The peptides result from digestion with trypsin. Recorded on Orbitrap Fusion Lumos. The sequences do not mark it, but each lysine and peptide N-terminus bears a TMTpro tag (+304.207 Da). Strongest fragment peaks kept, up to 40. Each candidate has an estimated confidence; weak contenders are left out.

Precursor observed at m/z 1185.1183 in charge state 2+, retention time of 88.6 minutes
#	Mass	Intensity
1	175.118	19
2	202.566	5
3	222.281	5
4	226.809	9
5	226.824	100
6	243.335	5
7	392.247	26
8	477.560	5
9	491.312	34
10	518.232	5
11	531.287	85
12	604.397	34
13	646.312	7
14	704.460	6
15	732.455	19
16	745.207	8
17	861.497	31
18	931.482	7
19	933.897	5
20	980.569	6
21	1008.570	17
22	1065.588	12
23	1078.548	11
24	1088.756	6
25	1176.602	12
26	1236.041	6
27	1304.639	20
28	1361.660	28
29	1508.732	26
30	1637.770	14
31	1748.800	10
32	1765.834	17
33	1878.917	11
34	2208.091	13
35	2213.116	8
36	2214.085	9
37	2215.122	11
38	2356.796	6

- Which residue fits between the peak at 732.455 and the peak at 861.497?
  It works out to 129.042, which fits glutamate (E) (residue mass 129.043).

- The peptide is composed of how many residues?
  19 residues.

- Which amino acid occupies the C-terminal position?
  Arginine, i.e. R.

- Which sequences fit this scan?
  1) SVIQEFGPEFLTADGALDR: confident, 99%

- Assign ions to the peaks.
  m/z 175.118: y1
m/z 531.287: y5
m/z 646.312: y6
m/z 931.482: y9
m/z 1078.548: y10
m/z 1304.639: y12
m/z 1361.660: y13
m/z 1508.732: y14
m/z 1637.770: y15
m/z 1765.834: y16
m/z 1878.917: y17
m/z 392.247: b1
m/z 491.312: b2
m/z 604.397: b3
m/z 732.455: b4
m/z 861.497: b5
m/z 1008.570: b6
m/z 1065.588: b7
m/z 1748.800: y16-NH3
m/z 704.460: a4
m/z 980.569: a6
m/z 1176.602: parent-NH3++

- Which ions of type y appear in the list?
  y1, y5, y6, y9, y10, y12, y13, y14, y15, y16 and y17.

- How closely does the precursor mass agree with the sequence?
  The calculated m/z is 1185.1190, so the error is -0.6 ppm.

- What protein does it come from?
  Dephospho-CoA kinase (coaE, Q6MIK8), residues 48 to 66.

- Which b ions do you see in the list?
  b1, b2, b3, b4, b5, b6 and b7.